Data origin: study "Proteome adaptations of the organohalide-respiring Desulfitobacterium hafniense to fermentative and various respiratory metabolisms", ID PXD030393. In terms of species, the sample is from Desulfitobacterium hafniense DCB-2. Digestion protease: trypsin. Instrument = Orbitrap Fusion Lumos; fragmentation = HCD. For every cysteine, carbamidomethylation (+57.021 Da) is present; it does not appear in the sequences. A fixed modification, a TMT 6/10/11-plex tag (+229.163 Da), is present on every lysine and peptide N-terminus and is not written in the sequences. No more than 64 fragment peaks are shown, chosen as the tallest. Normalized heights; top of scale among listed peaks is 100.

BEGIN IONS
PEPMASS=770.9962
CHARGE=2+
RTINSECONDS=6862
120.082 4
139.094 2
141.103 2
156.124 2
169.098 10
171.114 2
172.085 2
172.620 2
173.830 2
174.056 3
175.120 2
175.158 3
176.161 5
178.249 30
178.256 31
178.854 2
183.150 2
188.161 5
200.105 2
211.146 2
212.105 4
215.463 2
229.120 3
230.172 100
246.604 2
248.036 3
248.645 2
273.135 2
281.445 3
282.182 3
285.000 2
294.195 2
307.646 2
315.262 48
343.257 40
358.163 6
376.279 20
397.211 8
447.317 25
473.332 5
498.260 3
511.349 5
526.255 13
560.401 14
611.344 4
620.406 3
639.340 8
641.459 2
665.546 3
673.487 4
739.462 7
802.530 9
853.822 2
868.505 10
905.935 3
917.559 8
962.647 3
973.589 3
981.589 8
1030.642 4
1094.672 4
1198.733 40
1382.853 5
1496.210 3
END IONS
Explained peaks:
mz,ion
376.279,y1 +K
447.317,y2 +A
560.401,y3 +I
673.487,y4 +L
802.530,y5 +E
917.559,y6 +D
1030.642,y7 +I
1198.733,y9 +PA
343.257,b1 +I
511.349,b3 +PA
739.462,b5 +ID
868.505,b6 +E
981.589,b7 +L
1094.672,b8 +I
315.262,a1
141.103,internal PA-CO
169.098,internal PA
229.120,internal ID
282.182,internal PAI
358.163,internal IDE
397.211,internal PAID
526.255,internal PAIDE
639.340,internal PAIDEL
230.172,cleaved tag
Candidates, best first:
1) IPAIDELIAK (0.99)
Elemental formula: C66[13C]8H127N13[15N]2O19
Calculated monoisotopic mass: 1539.9642 Da
Share of listed intensity explained: 71%
Cleavages seen: 8 of 9
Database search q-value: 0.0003
Organism: Desulfitobacterium hafniense
Precursor neutral mass: 1539.978 Da
Residues the ladder does not order: P2-A3